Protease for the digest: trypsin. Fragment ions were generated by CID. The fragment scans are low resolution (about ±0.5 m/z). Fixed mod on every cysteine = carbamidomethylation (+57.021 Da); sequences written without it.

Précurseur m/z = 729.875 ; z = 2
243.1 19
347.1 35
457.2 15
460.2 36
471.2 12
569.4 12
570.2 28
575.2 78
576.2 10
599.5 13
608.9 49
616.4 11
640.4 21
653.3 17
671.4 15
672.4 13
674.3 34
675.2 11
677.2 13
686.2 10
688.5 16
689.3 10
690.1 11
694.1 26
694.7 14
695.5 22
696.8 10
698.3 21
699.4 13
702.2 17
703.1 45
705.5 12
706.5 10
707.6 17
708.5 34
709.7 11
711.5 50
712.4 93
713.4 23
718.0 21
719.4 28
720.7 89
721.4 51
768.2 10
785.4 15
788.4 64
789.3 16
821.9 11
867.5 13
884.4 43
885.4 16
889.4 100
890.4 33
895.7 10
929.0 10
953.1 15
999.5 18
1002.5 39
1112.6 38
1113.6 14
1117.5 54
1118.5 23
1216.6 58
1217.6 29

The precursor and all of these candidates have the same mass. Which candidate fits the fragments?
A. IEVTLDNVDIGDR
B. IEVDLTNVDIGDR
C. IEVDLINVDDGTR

IEVDLTNVDIGDR, choice B. How many b and y ions match? 14 for A, 18 for B and 8 for C.

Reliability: 0.99
Annotated peaks:
* 347.1 = y3
* 460.2 = y4
* 575.2 = y5
* 674.3 = y6
* 788.4 = y7
* 889.4 = y8
* 1002.5 = y9
* 1117.5 = y10
* 1216.6 = y11
* 608.9 = y11++
* 243.1 = b2
* 457.2 = b4
* 570.2 = b5
* 671.4 = b6
* 785.4 = b7
* 884.4 = b8
* 999.5 = b9
* 1112.6 = b10
* 653.3 = b6-H2O
* 867.5 = b8-NH3
* 720.7 = precursor-H2O++
* 576.2 = y5 M+1
* 675.2 = y6 M+1
* 789.3 = y7 M+1
* 885.4 = b8 M+1
* 890.4 = y8 M+1
* 1113.6 = b10 M+1
* 1118.5 = y10 M+1
* 1217.6 = y11 M+1